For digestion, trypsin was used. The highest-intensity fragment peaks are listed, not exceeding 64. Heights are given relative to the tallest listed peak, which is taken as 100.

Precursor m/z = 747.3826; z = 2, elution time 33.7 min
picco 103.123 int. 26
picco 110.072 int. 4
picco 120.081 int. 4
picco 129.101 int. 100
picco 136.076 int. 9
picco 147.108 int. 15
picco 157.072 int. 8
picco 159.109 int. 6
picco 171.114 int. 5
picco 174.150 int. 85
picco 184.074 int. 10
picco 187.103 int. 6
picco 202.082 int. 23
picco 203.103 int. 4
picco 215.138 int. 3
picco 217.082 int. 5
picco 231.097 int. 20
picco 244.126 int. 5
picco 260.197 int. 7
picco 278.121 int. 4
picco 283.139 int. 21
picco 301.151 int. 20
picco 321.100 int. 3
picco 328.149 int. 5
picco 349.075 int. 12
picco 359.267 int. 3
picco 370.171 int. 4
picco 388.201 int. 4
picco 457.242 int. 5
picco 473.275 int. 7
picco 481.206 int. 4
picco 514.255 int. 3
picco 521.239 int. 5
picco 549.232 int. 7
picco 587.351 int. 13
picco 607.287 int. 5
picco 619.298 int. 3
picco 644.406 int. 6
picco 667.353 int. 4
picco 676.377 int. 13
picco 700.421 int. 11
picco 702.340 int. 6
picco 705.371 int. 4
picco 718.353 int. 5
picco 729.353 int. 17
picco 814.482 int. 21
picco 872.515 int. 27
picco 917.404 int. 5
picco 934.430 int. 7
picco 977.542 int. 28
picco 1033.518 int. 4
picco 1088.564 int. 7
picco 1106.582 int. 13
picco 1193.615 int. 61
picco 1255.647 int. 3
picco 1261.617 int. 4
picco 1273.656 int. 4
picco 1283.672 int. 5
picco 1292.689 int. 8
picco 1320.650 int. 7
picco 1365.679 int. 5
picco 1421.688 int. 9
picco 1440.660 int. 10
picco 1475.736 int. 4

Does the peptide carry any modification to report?
None to report.

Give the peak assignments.
260.20 -> y(2) +IK, 359.27 -> y(3) +V, 587.35 -> y(5) +NN, 814.48 -> y(7) +NI, 977.54 -> y(8) +Y, 1106.58 -> y(9) +E, 1193.62 -> y(10) +S, 1292.69 -> y(11) +V, 202.08 -> b(2) +NS, 301.15 -> b(3) +V, 129.10 -> y(1)-H2O, 1088.56 -> y(9)-H2O, 184.07 -> b(2)-H2O, 283.14 -> b(3)-H2O, 370.17 -> b(4)-H2O, 136.08 -> immonium Y

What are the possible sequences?
NSVSEYNINNVIK - 99%